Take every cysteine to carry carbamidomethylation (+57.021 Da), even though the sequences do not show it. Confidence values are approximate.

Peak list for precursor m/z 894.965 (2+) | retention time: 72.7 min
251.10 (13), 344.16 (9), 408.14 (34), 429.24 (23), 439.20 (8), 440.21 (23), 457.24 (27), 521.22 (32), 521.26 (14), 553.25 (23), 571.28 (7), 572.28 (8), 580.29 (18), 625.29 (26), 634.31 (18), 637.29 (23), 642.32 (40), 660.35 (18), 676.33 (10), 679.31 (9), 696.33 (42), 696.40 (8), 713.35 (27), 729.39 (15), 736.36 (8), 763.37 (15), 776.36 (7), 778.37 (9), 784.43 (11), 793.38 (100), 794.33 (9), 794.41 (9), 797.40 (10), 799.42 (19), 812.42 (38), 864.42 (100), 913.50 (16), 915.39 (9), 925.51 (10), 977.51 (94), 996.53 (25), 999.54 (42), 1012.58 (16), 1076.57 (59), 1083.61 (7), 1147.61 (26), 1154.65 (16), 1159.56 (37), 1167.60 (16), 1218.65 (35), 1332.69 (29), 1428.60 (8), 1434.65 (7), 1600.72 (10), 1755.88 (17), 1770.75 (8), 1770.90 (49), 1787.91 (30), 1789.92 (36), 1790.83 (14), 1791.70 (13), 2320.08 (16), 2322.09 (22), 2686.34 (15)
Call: GATNINAAVLAGVDM(ox)ISR
Certainty: 0.99
Elemental formula: C74H129N23O26S | Calculated monoisotopic mass: 1787.9200 Da | Explained intensity: 56% | Bond coverage: 10 of 17 | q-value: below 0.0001 | Observed mass: 1787.915 Da | Stretches of unproven order: G1-N4, D14-R18
Assignments: 793.38 = y7, 864.42 = y8, 977.51 = y9, 1076.57 = y10, 696.33 = b8-NH3, 642.32 = b7, 812.42 = b9, 1218.65 = y12, 1332.69 = y13, 457.24 = b5, 713.35 = b8, 1147.61 = y11, 625.29 = b7-NH3, 440.21 = b5-NH3, 429.24 = a5, 637.29 = y5, 1012.58 = y10-CH4SO, 1154.65 = y12-CH4SO, 913.50 = y9-CH4SO, 729.39 = y7-CH4SO, 784.43 = a9, 925.51 = b10, 794.41 = b9-H2O, 344.16 = b4, 736.36 = y6, 571.28 = b6, 776.36 = y7-NH3, 1083.61 = y11-CH4SO

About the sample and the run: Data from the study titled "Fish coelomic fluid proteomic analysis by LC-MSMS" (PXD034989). The digest was prepared with trypsin. Instrument for these spectra: timsTOF Pro.